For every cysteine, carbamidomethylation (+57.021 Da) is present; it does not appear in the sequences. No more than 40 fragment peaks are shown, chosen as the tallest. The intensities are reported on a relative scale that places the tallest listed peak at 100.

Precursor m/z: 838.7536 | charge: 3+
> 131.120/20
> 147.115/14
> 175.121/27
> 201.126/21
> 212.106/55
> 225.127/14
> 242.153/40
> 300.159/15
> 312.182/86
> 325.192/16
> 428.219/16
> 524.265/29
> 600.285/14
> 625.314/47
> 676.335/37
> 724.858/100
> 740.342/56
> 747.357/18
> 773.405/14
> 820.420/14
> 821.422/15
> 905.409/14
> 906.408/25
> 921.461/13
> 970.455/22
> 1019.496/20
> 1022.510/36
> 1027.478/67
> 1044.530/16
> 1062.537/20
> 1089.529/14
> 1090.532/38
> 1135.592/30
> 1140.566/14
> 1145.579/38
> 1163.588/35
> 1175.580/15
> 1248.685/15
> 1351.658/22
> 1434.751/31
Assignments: 175.121 -> y1+, 312.182 -> y2+, 524.265 -> y4+, 625.314 -> y5+, 740.342 -> y6+, 970.455 -> y8+, 1027.478 -> y9+, 1140.566 -> y10+, 1351.658 -> y12+, 676.335 -> y12++, 300.159 -> b3+, 600.285 -> b5+, 747.357 -> b6+, 1062.537 -> b9+, 1163.588 -> b10+, 1044.530 -> b9-H2O+, 1145.579 -> b10-H2O+, 1135.592 -> a10+, 212.106 -> internal-PN, 325.192 -> internal-PNL
Proposed peptide: IADYHFTTLTPNLGMVDTPDHR
Assignment confidence: very strong
PTMs: none
Molecular formula: C111H168N30O35S
Precursor mass error: +15.1 ppm
Share of listed intensity explained: 57%
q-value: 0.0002
Measured neutral mass: 2513.239 Da
Order taken from the database: I1-D3, Y4-H5, T7-L9, P11-N12, M15-V16, P19-D20

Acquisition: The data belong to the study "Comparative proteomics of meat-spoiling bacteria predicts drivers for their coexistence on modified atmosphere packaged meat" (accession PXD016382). Protease: trypsin. Mass spectrometer Q Exactive HF-X, fragmentation HCD.